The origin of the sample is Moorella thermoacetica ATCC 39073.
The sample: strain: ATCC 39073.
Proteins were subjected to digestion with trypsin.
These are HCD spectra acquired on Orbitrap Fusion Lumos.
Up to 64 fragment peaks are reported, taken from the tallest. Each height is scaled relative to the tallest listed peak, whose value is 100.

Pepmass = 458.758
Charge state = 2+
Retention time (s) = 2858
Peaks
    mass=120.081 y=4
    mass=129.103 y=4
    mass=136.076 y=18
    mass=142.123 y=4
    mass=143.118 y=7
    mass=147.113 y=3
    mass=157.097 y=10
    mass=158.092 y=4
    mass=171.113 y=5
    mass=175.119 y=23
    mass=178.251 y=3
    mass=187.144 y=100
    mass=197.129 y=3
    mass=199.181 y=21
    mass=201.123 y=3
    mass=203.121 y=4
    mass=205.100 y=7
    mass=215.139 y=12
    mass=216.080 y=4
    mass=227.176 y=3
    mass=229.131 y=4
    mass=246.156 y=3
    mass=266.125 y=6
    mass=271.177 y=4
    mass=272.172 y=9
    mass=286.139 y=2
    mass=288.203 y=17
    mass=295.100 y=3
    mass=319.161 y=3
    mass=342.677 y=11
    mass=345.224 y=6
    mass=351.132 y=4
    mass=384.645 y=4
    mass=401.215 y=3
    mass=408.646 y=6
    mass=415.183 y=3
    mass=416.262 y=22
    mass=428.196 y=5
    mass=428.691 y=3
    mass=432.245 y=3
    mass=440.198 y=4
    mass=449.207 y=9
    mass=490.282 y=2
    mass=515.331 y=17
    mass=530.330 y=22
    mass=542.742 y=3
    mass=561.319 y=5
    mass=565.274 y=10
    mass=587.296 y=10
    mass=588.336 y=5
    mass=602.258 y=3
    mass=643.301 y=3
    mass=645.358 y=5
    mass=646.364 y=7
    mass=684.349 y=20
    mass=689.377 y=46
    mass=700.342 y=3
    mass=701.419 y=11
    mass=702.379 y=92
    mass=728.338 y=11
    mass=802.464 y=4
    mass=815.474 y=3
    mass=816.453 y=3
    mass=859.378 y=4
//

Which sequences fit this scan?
{"TIGDLEIR": "near certain, 99%"}

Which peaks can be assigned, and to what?
175.119,y1 +R
288.203,y2 +I
530.330,y4 +LE
645.358,y5 +D
702.379,y6 +G
215.139,b2 +TI
158.092,y1-NH3
271.177,y2-NH3
197.129,b2-H2O
187.144,a2
143.118,int(IG-CO)
171.113,int(IG)
286.139,int(IGD)
415.183,int(GDLE)
Probably co-isolated: HQLGEYMVAVAR, 3+, precursor 458.57. Ions: y2 246.156, b2 266.125, y3 345.224, y4 416.262, y5 515.331, b5 565.274, b6 728.338, b7 859.378